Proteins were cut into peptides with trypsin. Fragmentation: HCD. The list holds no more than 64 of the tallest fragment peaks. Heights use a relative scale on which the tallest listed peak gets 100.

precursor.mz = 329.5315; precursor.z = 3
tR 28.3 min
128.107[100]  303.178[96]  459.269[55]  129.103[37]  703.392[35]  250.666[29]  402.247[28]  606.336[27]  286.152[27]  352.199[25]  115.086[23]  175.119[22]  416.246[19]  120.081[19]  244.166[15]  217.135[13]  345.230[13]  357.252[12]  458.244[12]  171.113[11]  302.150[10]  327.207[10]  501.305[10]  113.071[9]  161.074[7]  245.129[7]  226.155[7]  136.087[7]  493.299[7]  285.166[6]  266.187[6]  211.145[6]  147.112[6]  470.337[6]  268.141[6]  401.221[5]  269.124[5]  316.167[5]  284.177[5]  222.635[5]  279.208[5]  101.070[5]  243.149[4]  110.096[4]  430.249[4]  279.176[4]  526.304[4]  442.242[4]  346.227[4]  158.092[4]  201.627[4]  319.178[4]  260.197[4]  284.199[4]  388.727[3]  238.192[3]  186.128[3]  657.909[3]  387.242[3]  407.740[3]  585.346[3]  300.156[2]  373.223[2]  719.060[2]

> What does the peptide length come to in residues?
Its length is 8 residues.

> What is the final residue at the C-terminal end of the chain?
R (arginine).

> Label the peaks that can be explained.
- y1 +R, 175.119
- y2 +Q, 303.178
- y3 +V, 402.247
- y3²⁺, 201.627
- y4 +G, 459.269
- y5 +F, 606.336
- y6 +P, 703.392
- y6²⁺, 352.199
- y7²⁺ +K, 416.246
- b2 +[Acetyl]-LK, 284.199
- b5 +PFG, 585.346
- y1-NH3, 158.092
- y2-H2O, 285.166
- y2-NH3, 286.152
- y4-NH3, 442.242
- b2-H2O, 266.187
- a1, 128.107
- internal-PF-CO, 217.135
- internal-KP, 226.155
- internal-PF, 245.129
- internal-PFG, 302.150
- internal-KPF, 373.223
- internal-PFGV, 401.221
- internal-KPFG, 430.249
- imm(Q), 101.070
- imm(F), 120.081

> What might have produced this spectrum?
[Acetyl]-LKPFGVQR, confident

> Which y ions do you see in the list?
y1, y2, y3, y4, y5, y6 and y7.